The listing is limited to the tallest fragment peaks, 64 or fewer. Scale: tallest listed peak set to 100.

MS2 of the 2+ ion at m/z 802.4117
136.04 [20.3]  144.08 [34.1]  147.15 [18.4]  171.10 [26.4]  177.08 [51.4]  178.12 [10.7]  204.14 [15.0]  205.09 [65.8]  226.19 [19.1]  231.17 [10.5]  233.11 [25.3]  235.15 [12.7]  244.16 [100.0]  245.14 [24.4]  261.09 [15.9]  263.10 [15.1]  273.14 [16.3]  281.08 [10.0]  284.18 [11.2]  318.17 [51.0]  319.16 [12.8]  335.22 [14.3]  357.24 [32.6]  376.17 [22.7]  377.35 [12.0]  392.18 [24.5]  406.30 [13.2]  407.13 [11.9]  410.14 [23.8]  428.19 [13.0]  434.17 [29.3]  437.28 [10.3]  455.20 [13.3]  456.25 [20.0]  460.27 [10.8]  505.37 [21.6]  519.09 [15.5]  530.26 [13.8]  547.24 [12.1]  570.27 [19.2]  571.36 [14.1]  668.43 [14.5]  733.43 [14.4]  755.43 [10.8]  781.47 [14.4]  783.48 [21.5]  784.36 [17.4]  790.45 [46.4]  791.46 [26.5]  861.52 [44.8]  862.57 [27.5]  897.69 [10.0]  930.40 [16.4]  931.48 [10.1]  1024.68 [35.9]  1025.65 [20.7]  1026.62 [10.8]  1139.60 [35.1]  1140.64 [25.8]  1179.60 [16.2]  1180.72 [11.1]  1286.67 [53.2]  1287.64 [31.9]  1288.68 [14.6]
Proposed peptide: GFIFDYAGYNVLPK
Match confidence: confident, 99%
Monoisotopic mass: 1602.8082 Da | Backbone bonds with an ion: 11 of 13 | Source protein: SLH domain-containing protein (Ccel_3398, B8I1Q1) | Neutral mass: 1602.809 Da
Peak annotations: [(136.04, "immonium Y"), (147.15, "y_1+"), (177.08, "a_2+"), (205.09, "b_2+"), (226.19, "y_2-H2O+"), (244.16, "y_2+"), (318.17, "b_3+"), (357.24, "y_3+"), (437.28, "a_4+"), (456.25, "y_4+"), (570.27, "y_5+ or y_10++"), (733.43, "y_6+"), (790.45, "y_7+"), (791.46, "y_7+ M+1"), (861.52, "y_8+"), (862.57, "y_8+ M+1"), (1024.68, "y_9+"), (1025.65, "y_9+ M+1"), (1139.60, "y_10+"), (1140.64, "y_10+ M+1"), (1286.67, "y_11+"), (1287.64, "y_11+ M+1")]

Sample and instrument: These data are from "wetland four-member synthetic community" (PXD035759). Sample conditions: organism: Ruminiclostridium cellulolyticum + Desulfovibrio vulgaris + Methanospirillum hungatei + Methanosaeta concilii; strain: H10 + Hildenborough + JF-1 + GP6; material: cells (quad-culture cell pellet); medium: modified VM medium with 10 g/L cellulose. The peptides result from digestion with trypsin. Data were collected with HCD fragmentation on LTQ Orbitrap Elite. Low-resolution MS/MS; allow 0.5 m/z on fragment masses.